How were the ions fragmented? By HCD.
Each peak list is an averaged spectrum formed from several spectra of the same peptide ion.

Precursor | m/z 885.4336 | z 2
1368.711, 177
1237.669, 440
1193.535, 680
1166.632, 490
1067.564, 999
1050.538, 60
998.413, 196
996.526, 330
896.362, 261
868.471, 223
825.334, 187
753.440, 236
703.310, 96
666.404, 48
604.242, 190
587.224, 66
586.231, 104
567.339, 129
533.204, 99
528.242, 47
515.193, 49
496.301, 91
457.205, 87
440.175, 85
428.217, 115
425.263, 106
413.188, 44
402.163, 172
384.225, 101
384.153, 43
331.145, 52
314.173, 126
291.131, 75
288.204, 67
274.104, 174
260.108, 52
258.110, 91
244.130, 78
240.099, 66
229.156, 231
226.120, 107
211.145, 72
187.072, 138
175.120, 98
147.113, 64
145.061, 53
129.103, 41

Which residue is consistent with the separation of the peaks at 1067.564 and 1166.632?
Measured gap 99.068 versus residue mass 99.068: a match to valine (V).

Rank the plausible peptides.
SGEQMAVAQDSVAAHLR
Match confidence: secure, 99%

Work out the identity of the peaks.
145.061 (b2); 175.120 (y1); 187.072 (internal-GE); 240.099 (internal-EQ-H2O); 258.110 (internal-EQ); 260.108 (internal-QM); 274.104 (b3); 288.204 (y2); 331.145 (internal-QMA); 384.153 (b4-H2O); 402.163 (b4); 425.263 (y3); 496.301 (y4); 515.193 (b5-H2O); 533.204 (b5); 567.339 (y5); 586.231 (b6-H2O); 587.224 (b6-H2O 13C); 604.242 (b6); 666.404 (y6); 703.310 (b7); 753.440 (y7); 868.471 (y8); 996.526 (y9); 1050.538 (y10-NH3); 1067.564 (y10); 1166.632 (y11); 1237.669 (y12); 1368.711 (y13)

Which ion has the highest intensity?
m/z 1067.564: y10, the last 10 residues (AQDSVAAHLR), charge 1+.

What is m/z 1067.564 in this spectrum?
m/z 1067.564 is y10: the last 10 residues (AQDSVAAHLR), charge 1+.

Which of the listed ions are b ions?
b2, b3, b4, b5, b6 and b7.